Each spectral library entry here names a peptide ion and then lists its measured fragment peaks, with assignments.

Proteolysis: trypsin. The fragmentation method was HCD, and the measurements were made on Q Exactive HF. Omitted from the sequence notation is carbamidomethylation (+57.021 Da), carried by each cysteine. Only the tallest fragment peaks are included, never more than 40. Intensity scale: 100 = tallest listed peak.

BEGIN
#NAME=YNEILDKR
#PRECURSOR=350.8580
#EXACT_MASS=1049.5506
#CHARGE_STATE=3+
m/z (Th) | Height | label
120.081 | 14 | 
129.066 | 2 | 
129.102 | 16 | 
130.086 | 7 | 
136.076 | 100 | imm(Y)
141.102 | 2 | 
143.118 | 5 | 
147.044 | 9 | 
147.113 | 8 | 
158.092 | 2 | y1-NH3
159.113 | 77 | 
169.097 | 2 | 
173.129 | 3 | 
175.119 | 23 | y1
181.096 | 2 | 
187.107 | 11 | 
197.129 | 4 | 
199.071 | 2 | 
199.181 | 2 | 
201.123 | 4 | 
215.139 | 4 | 
216.098 | 5 | internal NE-CO
226.083 | 3 | internal NE-H2O
233.093 | 3 | 
240.134 | 2 | 
244.093 | 8 | internal NE
244.129 | 6 | internal DK
303.214 | 21 | y2
312.154 | 2 | 
326.183 | 7 | 
343.208 | 13 | 
358.178 | 2 | 
418.242 | 6 | y3
472.292 | 3 | 
513.315 | 32 | y4-H2O
531.326 | 8 | y4
541.308 | 2 | 
586.339 | 3 | 
644.408 | 5 | y5
645.403 | 2 | 
END
Confidence in the match: 0.99

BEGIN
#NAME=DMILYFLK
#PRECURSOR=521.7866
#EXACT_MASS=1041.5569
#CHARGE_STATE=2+
m/z (Th) | Height | label
120.081 | 38 | imm(F)
129.102 | 28 | y1-H2O
130.086 | 13 | y1-NH3
132.102 | 3 | 
136.076 | 37 | imm(Y)
147.113 | 31 | y1
153.066 | 9 | 
159.060 | 4 | 
159.091 | 3 | 
169.134 | 3 | 
171.076 | 87 | 
175.119 | 5 | 
197.129 | 7 | 
199.181 | 12 | internal IL-CO
217.137 | 6 | 
219.080 | 100 | a2
226.119 | 4 | 
227.176 | 15 | internal IL
229.064 | 6 | b2-H2O
233.165 | 16 | internal FL-CO
242.186 | 4 | y2-H2O
244.129 | 5 | 
247.075 | 43 | b2
249.160 | 11 | 
260.197 | 27 | y2
261.157 | 27 | internal FL
277.155 | 22 | y4-NH3 2+
283.144 | 9 | internal YF-CO
311.139 | 13 | internal YF
360.157 | 6 | b3
374.241 | 5 | 
390.239 | 13 | y3-NH3
407.266 | 21 | y3
424.224 | 20 | internal LYF
509.311 | 4 | 
537.309 | 6 | internal ILYF
543.352 | 8 | 
570.330 | 21 | y4
683.414 | 26 | y5
796.497 | 17 | y6
END
Confidence in the match: 0.99

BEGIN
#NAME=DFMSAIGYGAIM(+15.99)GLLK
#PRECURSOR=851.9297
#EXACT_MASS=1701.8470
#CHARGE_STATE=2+
m/z (Th) | Height | label
120.081 | 100 | imm(F)
129.102 | 45 | y1-H2O
130.086 | 12 | y1-NH3
136.076 | 41 | imm(Y)
143.118 | 12 | internal IG-CO
147.113 | 22 | y1
157.134 | 9 | 
159.092 | 25 | 
169.097 | 11 | 
171.113 | 12 | internal IG
175.119 | 18 | 
183.149 | 9 | 
185.165 | 9 | 
197.129 | 9 | 
199.181 | 9 | 
201.124 | 11 | 
213.160 | 9 | 
219.150 | 19 | 
227.102 | 17 | 
235.108 | 37 | a2
263.102 | 37 | b2
272.104 | 9 | 
272.160 | 11 | internal SAI
326.172 | 13 | 
394.144 | 10 | b3
403.160 | 12 | 
430.304 | 9 | y4
463.163 | 15 | b4-H2O
534.196 | 12 | b5-H2O
754.491 | 10 | 
769.499 | 9 | 
818.486 | 15 | y8
868.569 | 11 | 
974.571 | 32 | y10-CH4SO
981.543 | 10 | y9
1038.567 | 37 | y10
1087.660 | 11 | y11-CH4SO
1151.655 | 12 | y11
1193.729 | 29 | 
1194.732 | 39 | 
END
Confidence in the match: 0.99

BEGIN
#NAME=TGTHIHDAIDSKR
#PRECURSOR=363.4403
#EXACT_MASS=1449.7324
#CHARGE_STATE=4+
m/z (Th) | Height | label
129.102 | 68 | 
130.086 | 7 | 
131.081 | 40 | a2
136.076 | 17 | 
141.066 | 10 | b2-H2O
147.113 | 6 | 
157.133 | 12 | 
159.076 | 40 | b2
166.060 | 11 | 
175.119 | 100 | y1
187.072 | 6 | internal DA
195.627 | 34 | y3 2+
216.134 | 7 | internal SK
223.156 | 17 | internal HI-CO
228.638 | 6 | 
239.114 | 11 | internal TH
251.047 | 7 | 
251.151 | 21 | internal HI
253.092 | 12 | internal HD
260.116 | 6 | 
286.187 | 13 | y2-NH3
296.135 | 16 | internal GTH
303.214 | 38 | y2
324.129 | 6 | internal HDA
370.197 | 6 | 
373.220 | 6 | y3-NH3
379.173 | 7 | b4-H2O
390.246 | 42 | y3
409.220 | 6 | internal GTHI
487.259 | 5 | y4-H2O
503.234 | 5 | internal HIHD
505.273 | 82 | y4
552.240 | 6 | 
574.271 | 7 | 
618.357 | 25 | y5
661.306 | 6 | 
689.392 | 15 | y6
732.339 | 7 | 
804.417 | 13 | y7
941.482 | 8 | y8
END
Confidence in the match: 0.99

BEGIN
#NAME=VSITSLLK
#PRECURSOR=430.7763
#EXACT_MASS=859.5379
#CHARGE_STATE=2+
m/z (Th) | Height | label
120.081 | 38 | 
129.102 | 26 | y1-H2O
130.086 | 15 | y1-NH3
136.076 | 5 | 
141.102 | 4 | 
143.119 | 4 | 
147.113 | 32 | y1
149.045 | 3 | 
159.113 | 100 | a2
173.129 | 28 | internal SI-CO
175.119 | 6 | 
187.108 | 55 | b2
187.144 | 5 | internal IT-CO
197.128 | 4 | internal IT-H2O
201.124 | 13 | internal SI
215.140 | 7 | internal IT
217.135 | 3 | 
228.645 | 7 | 
242.186 | 6 | y2-H2O
260.198 | 29 | y2
266.149 | 5 | 
284.162 | 27 | internal SIT-H2O
302.171 | 18 | internal SIT
353.183 | 8 | 
360.028 | 5 | 
371.192 | 11 | 
373.282 | 7 | y3
387.260 | 5 | 
389.206 | 5 | internal SITS
397.241 | 7 | 
399.610 | 4 | 
415.259 | 9 | internal ITSL
460.314 | 13 | y4
466.267 | 8 | 
484.276 | 9 | 
529.286 | 8 | 
561.361 | 30 | y5
674.443 | 24 | y6
676.359 | 5 | 
761.479 | 43 | y7
END
Confidence in the match: 0.99

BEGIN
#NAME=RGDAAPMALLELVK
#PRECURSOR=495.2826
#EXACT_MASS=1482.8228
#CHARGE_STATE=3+
m/z (Th) | Height | label
120.081 | 100 | 
129.102 | 18 | y1-H2O
130.086 | 16 | y1-NH3
136.076 | 6 | 
147.113 | 29 | y1
153.102 | 9 | 
157.134 | 8 | 
169.133 | 18 | 
199.180 | 9 | 
201.105 | 9 | 
217.137 | 16 | 
227.176 | 7 | 
229.098 | 6 | 
233.165 | 67 | 
243.133 | 16 | 
246.181 | 9 | y2
260.197 | 6 | 
261.160 | 19 | 
329.155 | 9 | b3
356.218 | 14 | internal LLE
357.177 | 15 | 
359.265 | 7 | y3
400.194 | 19 | b4
427.252 | 7 | internal ALLE
442.266 | 6 | 
443.236 | 17 | a5
470.253 | 10 | 
471.231 | 71 | b5
487.325 | 7 | 
488.311 | 8 | y4
601.392 | 11 | y5
616.368 | 10 | 
699.324 | 11 | b7
714.480 | 8 | y6
729.451 | 37 | 
745.421 | 6 | 
770.359 | 8 | b8
785.512 | 15 | y7
876.517 | 16 | 
916.550 | 6 | y8
END
Confidence in the match: 0.99